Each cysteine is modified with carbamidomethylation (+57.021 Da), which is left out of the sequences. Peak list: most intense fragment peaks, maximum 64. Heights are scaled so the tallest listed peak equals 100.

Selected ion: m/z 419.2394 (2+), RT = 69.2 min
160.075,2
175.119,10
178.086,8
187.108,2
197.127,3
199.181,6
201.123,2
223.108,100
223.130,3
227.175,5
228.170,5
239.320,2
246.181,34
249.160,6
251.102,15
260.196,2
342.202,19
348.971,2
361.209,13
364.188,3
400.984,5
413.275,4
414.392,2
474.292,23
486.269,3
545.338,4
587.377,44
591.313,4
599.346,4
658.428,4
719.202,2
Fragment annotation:
ion	m/z
int. IL-CO	199.181
a2	223.108
int. IL	227.175
y2-H2O	228.170
y2	246.181
b2	251.102
int. ILD	342.202
y3	361.209
b3	364.188
y4	474.292
y5	587.377
Top hit: SYILDVK
Estimated probability: 0.98
Could also be: none in contention
Mods: none | Theoretical neutral mass: 836.4644 Da | Precursor error: -0.1 ppm | Matched intensity: 78% | Bond coverage: 4 of 6 | Taxon: Aquifex aeolicus

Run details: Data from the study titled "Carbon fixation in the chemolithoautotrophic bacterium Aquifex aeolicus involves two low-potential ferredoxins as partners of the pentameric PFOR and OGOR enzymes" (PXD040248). The biological source of the sample is Aquifex aeolicus. Proteins were subjected to digestion with trypsin. MS2 spectra: HCD, acquired on Q Exactive.